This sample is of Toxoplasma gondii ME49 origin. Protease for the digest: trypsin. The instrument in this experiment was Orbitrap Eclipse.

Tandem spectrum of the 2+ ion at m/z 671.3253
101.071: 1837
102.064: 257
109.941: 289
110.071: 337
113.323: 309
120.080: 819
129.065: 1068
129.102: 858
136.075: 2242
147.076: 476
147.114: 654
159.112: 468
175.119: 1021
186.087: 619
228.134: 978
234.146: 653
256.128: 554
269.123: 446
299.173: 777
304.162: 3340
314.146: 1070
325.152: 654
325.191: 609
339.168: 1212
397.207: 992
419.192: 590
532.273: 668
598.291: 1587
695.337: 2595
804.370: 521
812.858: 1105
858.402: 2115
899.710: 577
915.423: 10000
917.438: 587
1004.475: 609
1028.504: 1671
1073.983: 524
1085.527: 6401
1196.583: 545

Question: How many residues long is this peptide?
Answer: Peptide length = 12 residues.

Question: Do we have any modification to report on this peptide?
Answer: Nope.

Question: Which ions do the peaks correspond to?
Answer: y_1 +R at 175.119; y_2 +E at 304.162; y_3 +D at 419.192; y_4 +L at 532.273; y_5 +Y at 695.337; y_6 +Y at 858.402; y_7 +G at 915.423; y_8 +L at 1028.504; y_9 +G at 1085.527; b_2 +GA at 129.065; b_4 +QG at 314.146; y_10-H2O²⁺ at 598.291; a_2 at 101.071; internal QG at 186.087; internal GLG at 228.134; internal QGL at 299.173; immonium Y at 136.075

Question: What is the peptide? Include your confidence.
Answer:
1. GAQGLGYYLDER (99%)

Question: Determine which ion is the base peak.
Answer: m/z 915.423 is identified as y_7, representing the last 7 residues (GYYLDER), charge 1+.

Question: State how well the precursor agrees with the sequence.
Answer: Against the calculated m/z of 671.3253, the error is 0.0 ppm.

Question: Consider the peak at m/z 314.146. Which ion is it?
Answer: Assignment for m/z 314.146: b_4, i.e. the first 4 residues (GAQG), charge 1+.